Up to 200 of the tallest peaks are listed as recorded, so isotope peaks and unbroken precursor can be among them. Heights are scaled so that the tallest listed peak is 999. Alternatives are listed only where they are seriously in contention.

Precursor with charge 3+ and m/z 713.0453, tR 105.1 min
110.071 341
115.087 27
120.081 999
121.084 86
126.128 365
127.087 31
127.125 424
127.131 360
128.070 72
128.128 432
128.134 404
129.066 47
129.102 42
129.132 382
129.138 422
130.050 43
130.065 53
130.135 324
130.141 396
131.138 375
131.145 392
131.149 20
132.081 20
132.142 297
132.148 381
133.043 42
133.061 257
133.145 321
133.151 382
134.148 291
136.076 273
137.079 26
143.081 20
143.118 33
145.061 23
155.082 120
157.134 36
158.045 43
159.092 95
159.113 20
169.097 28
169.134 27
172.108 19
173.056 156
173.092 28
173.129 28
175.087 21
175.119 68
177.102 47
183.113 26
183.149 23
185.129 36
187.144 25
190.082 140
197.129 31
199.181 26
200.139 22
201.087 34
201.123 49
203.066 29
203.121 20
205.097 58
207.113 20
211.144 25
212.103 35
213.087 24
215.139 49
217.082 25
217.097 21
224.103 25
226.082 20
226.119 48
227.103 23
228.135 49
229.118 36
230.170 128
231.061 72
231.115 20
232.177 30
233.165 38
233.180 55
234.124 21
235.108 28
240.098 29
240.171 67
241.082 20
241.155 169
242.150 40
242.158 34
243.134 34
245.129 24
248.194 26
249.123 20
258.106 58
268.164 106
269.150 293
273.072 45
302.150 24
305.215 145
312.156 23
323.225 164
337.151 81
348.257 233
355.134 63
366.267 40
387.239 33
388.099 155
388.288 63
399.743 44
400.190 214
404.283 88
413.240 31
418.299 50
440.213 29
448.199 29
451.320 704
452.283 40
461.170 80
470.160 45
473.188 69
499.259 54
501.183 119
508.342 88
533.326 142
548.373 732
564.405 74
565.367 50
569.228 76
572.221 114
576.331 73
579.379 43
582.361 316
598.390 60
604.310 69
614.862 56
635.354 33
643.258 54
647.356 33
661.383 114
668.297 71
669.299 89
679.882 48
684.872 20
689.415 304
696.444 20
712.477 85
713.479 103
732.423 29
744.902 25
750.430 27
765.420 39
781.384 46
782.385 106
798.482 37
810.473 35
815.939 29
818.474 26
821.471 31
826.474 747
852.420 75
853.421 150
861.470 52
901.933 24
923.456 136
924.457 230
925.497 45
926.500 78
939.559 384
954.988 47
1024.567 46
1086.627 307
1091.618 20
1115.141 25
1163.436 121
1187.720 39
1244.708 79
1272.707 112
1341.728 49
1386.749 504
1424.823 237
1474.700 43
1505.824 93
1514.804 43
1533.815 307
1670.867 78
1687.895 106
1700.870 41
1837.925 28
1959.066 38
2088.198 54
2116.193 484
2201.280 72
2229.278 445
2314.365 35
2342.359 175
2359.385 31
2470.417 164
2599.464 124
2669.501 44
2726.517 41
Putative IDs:
1) [+304.2071]-EAALHIFWNFPGIFGN (confidence 0.99)
Modified residues: a TMTpro tag on the N-terminus; Calculated monoisotopic mass: 2136.1117 Da; Bond coverage: 12 of 15; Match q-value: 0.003; Observed mass: 2136.114 Da
Explained peaks: 110.071 is immonium H, 120.081 is immonium F, 121.084 is immonium F isotope, 126.128 is tag reporter, 127.125 is tag reporter, 127.131 is tag reporter, 128.128 is tag reporter, 128.134 is tag reporter, 129.132 is tag reporter, 129.138 is tag reporter, 130.135 is tag reporter, 130.141 is tag reporter, 131.138 is tag reporter, 131.145 is tag reporter, 131.149 is tag reporter, 132.142 is tag reporter, 132.148 is tag reporter, 133.145 is tag reporter, 133.151 is tag reporter, 134.148 is tag reporter, 159.092 is immonium W, 173.056 is y(2)-NH3, 190.082 is y(2), 268.164 is int PGI, 302.150 is int FPG, 305.215 is intact tag, 337.151 is y(3), 448.199 is int FWN, 576.331 is b(3), 604.310 is y(6), 684.872 is b(9)-H2O++, 689.415 is b(4), 798.482 is a(5), 815.939 is b(11)++, 826.474 is b(5), 939.559 is b(6), 1086.627 is b(7), 1244.708 is a(8), 1272.707 is b(8), 1386.749 is b(9), 1505.824 is a(10), 1533.815 is b(10), 1670.867 is b(12)-NH3, 1687.895 is b(12)

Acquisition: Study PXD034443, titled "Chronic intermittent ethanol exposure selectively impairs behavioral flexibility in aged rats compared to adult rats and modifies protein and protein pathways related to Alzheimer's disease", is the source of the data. Sample species: Rattus norvegicus. Sample conditions: material: hippocampus; time: young adult (8 weeks old at start); tmt mix: ethanol gavage and water gavage rats; fraction: 23. The peptides result from digestion with trypsin. Acquired on Q Exactive HF.